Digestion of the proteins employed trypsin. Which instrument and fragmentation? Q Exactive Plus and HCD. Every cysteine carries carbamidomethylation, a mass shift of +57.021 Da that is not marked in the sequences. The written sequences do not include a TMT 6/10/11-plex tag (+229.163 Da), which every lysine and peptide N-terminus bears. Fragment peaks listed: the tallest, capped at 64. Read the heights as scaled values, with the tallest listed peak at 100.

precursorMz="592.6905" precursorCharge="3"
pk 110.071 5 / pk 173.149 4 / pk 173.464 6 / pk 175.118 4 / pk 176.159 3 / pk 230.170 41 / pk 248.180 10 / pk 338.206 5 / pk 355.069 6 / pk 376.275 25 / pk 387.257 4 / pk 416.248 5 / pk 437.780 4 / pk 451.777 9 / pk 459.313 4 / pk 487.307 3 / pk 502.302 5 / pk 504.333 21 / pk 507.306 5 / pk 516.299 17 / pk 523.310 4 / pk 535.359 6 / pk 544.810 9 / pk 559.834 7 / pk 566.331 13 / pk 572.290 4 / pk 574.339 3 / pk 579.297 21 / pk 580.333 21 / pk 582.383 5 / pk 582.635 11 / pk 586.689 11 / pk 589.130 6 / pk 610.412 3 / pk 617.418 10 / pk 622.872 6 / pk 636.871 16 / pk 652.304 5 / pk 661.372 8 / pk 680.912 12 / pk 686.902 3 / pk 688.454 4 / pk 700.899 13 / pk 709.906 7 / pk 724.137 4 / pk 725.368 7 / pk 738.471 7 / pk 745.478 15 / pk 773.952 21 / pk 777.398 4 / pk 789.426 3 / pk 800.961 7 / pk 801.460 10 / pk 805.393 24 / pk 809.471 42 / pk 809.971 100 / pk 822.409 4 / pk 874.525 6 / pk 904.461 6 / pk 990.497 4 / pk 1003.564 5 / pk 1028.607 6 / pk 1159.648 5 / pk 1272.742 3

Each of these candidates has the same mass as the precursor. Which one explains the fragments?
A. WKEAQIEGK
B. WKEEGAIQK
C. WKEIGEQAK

Chosen: B (WKEEGAIQK).

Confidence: 0.99
Marked peaks:
m/z 230.170: tag ion
m/z 376.275: y1
m/z 387.257: b2++
m/z 416.248: b1
m/z 451.777: b3++
m/z 487.307: y2-NH3
m/z 504.333: y2
m/z 516.299: b4++
m/z 544.810: b5++
m/z 580.333: b6++
m/z 586.689: precursor-H2O+++
m/z 617.418: y3
m/z 636.871: b7++
m/z 680.912: y8++
m/z 688.454: y4
m/z 700.899: b8++
m/z 745.478: y5
m/z 874.525: y6
m/z 1003.564: y7
m/z 1159.648: b6
m/z 1272.742: b7